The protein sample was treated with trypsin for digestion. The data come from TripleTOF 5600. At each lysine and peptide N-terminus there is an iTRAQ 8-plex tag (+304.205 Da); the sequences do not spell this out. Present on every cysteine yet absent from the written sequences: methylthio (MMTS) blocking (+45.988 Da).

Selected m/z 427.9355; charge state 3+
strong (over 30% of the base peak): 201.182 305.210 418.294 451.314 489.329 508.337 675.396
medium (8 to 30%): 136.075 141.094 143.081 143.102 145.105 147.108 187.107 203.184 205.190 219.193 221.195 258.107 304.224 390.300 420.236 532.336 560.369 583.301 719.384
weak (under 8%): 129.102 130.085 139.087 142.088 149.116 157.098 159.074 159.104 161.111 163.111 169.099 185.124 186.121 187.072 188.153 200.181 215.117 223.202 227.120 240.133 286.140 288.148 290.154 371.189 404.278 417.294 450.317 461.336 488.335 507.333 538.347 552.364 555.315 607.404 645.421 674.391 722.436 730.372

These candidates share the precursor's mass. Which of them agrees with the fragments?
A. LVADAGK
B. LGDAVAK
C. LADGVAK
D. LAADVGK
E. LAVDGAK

Candidate D: LAADVGK.

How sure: 0.99
Fragment annotation: int VG-CO 129.102, int AA 143.081, int VG 157.098, int AD 187.072, int AAD 258.107, int ADV 286.140, cleaved tag 305.210, a(1) 390.300, b(1) 418.294, y(1) 451.314, a(2) 461.336, b(2) 489.329, y(2) 508.337, b(3) 560.369, y(3) 607.404, b(4) 675.396, y(4) 722.436